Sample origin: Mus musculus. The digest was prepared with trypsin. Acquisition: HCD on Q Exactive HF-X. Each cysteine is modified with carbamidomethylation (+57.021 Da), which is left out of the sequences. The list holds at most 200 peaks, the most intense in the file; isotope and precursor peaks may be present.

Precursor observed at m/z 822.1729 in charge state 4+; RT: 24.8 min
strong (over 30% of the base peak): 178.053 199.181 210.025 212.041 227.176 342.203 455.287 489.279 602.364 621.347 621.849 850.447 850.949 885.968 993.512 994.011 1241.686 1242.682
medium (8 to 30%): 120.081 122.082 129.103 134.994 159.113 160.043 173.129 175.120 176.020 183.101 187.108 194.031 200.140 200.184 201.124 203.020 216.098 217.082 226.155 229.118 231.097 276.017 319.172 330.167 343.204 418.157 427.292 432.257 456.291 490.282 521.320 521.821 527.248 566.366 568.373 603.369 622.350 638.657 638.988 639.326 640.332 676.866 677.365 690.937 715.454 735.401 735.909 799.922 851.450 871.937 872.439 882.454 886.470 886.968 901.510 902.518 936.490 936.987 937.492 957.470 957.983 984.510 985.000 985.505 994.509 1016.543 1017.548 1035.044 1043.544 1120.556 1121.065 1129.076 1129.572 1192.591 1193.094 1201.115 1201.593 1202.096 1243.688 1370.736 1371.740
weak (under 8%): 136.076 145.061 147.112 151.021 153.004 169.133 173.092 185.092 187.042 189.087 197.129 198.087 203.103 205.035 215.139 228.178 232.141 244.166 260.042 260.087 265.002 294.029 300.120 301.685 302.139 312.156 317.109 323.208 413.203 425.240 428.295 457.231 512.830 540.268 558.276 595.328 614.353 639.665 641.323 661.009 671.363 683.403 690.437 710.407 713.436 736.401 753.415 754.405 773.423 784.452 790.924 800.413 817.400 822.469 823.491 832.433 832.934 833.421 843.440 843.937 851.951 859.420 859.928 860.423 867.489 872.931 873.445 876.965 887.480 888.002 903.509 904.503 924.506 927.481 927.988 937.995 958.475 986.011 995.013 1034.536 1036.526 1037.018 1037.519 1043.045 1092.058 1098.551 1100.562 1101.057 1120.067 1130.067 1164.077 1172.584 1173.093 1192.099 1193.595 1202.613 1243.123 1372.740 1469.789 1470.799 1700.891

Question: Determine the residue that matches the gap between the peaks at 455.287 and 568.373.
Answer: The peaks are 113.086 apart, matching leucine or isoleucine (L/I) with residue mass 113.084.

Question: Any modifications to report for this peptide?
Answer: None to report.

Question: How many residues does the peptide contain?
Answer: Residues: 32.

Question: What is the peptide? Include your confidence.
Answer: IIDIIDTTGSGDVNTATEVEPKDGEIIGLSGR
Confidence in the match: 99%

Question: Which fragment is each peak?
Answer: 145.061 [internal-GS]; 173.092 [internal-TA]; 173.129 [internal-LS-CO]; 175.120 [y1]; 185.092 [internal-TT-H2O]; 189.087 [internal-DT-CO]; 198.087 [internal-NT-H2O]; 199.181 [a2]; 200.184 [a2 iso1]; 201.124 [internal-LS]; 203.103 [internal-TT]; 216.098 [internal-NT]; 217.082 [internal-DT]; 226.155 [internal-PK]; 227.176 [b2]; 228.178 [b2 iso1]; 229.118 [internal-ID]; 231.097 [internal-TE]; 232.141 [y2]; 260.087 [internal-SGD]; 301.685 [y6++]; 312.156 [internal-IDT-H2O]; 317.109 [internal-GSGD]; 319.172 [y3]; 330.167 [internal-IDT]; 342.203 [b3]; 343.204 [b3 iso1]; 427.292 [a4]; 428.295 [a4 iso1]; 432.257 [y4]; 455.287 [b4]; 456.291 [b4 iso1]; 457.231 [internal-DIID]; 489.279 [y5]; 490.282 [y5 iso1]; 527.248 [internal-PKDGE]; 568.373 [b5]; 602.364 [y6]; 603.369 [y6 iso1]; 621.347 [y12++]; 621.849 [y12++ iso1]; 622.350 [y12++ iso2]; 640.332 [internal-PKDGEI]; 676.866 [y13-H2O++]; 677.365 [y13-H2O++ iso1]; 683.403 [b6]; 715.454 [y7]; 735.401 [y14++]; 784.452 [b7]; 790.924 [y15-H2O++]; 799.922 [y15++]; 850.447 [y16++]; 850.949 [y16++ iso1]; 851.450 [y16++ iso2]; 851.951 [y16++ iso3]; 867.489 [b8-H2O]; 876.965 [y17-H2O++]; 885.968 [y17++]; 886.470 [y17++ iso1]; 886.968 [y17++ iso2]; 901.510 [y9]; 902.518 [y9 iso1]; 924.506 [b9-H2O]; 927.481 [y18-H2O++]; 927.988 [y18-H2O++ iso1]; 936.490 [y18++]; 936.987 [y18++ iso1]; 937.492 [y18++ iso2]; 937.995 [y18++ iso3]; 984.510 [y19-H2O++]; 985.000 [y19-NH3++]; 985.505 [y19-NH3++ iso1]; 986.011 [y19-NH3++ iso2]; 993.512 [y19++]; 994.011 [y19++ iso1]; 994.509 [y19++ iso2]; 995.013 [y19++ iso3]; 1016.543 [y10]; 1017.548 [y10 iso1]; 1034.536 [y20-NH3++]; 1035.044 [y20-NH3++ iso1]; 1043.045 [y20++]; 1043.544 [y20++ iso1]; 1092.058 [y21-NH3++]; 1100.562 [y21++]; 1101.057 [y21++ iso1]; 1120.067 [y22-H2O++]; 1120.556 [y22-NH3++]; 1121.065 [y22-NH3++ iso1]; 1129.076 [y22++]; 1129.572 [y22++ iso1]; 1130.067 [y22++ iso2]; 1164.077 [y23-NH3++]; 1172.584 [y23++]; 1173.093 [y23++ iso1]; 1192.099 [y24-H2O++]; 1192.591 [y24-NH3++]; 1193.094 [y24-NH3++ iso1]; 1193.595 [y24-NH3++ iso2]; 1201.593 [b12]; 1241.686 [y12]; 1242.682 [y12 iso1]; 1243.688 [y12 iso2]; 1370.736 [y13]; 1371.740 [y13 iso1]; 1372.740 [y13 iso2]; 1469.789 [y14]; 1470.799 [y14 iso1]

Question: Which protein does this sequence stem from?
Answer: Tripeptidyl-peptidase 2 (Tpp2, Q64514), residues 64 to 95 (shared; other genes: 2).